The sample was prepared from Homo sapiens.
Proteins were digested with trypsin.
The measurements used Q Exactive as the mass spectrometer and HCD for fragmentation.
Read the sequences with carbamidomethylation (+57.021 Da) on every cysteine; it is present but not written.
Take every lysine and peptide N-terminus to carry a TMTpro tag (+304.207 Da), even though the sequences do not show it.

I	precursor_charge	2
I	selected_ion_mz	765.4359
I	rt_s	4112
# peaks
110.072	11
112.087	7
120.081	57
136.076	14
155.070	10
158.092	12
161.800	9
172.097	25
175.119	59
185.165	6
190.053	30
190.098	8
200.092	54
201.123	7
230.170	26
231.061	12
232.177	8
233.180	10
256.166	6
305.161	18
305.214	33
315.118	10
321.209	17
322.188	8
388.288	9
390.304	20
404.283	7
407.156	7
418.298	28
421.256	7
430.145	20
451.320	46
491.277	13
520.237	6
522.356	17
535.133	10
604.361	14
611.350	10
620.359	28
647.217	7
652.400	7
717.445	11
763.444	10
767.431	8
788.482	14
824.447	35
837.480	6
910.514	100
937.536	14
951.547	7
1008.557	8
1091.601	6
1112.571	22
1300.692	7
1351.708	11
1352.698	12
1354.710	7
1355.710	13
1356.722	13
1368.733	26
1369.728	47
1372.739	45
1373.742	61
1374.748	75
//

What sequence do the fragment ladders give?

The 2+ precursor at m/z 765.4359 corresponds to a neutral mass of 1528.857 Da.

We read the y series from the C-terminus, starting from water plus a proton (19.018):
y1 175.119: +156.101 = R
y2 322.188: +147.069 = F
y3 421.256: +99.068 = V
y? 763.444: +342.188 = a mass that would fit R + W
y? 910.514: +147.070 = F
y? 1112.571: +202.057 = a mass that would fit D + S
Beyond the last y ion, up to the whole peptide (MH+): 417.29 = L/I with the terminal +304.21

b series read N-terminus first; origin at a proton (1.007):
b1 418.298: +417.291 = L/I with the terminal +304.21
b3 620.359: +202.061 = a mass that would fit A + M, or D + S
b4 767.431: +147.072 = F
b5 824.447: +57.016 = G
b6 937.536: +113.089 = L/I

The complement of y 421.256 lies 172.08 from b 937.536: a mass that would fit A + T

Together the steps give L[gap 202.061]FGL[gap 172.08]VFR, with each open stretch written as its mass. L stands for leucine or isoleucine, which have the same mass.

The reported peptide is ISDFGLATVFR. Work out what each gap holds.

202.061 Da is SD, whose residues add up to 202.059.
172.08 Da is AT, whose residues add up to 172.085.
Peptide mass: 1528.857 Da (calculated).

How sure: 99%
Peak annotations: 175.119 [y1]; 322.188 [y2]; 421.256 [y3]; 763.444 [y7]; 910.514 [y8]; 1112.571 [y10]; 418.298 [b1]; 620.359 [b3]; 767.431 [b4]; 824.447 [b5]; 937.536 [b6]; 158.092 [y1-NH3]; 305.161 [y2-NH3]; 1091.601 [b8-H2O]; 390.304 [a1]; 407.156 [int. SDFG]; 112.087 [immonium R-NH3]; 120.081 [immonium F]; 305.214 [whole tag]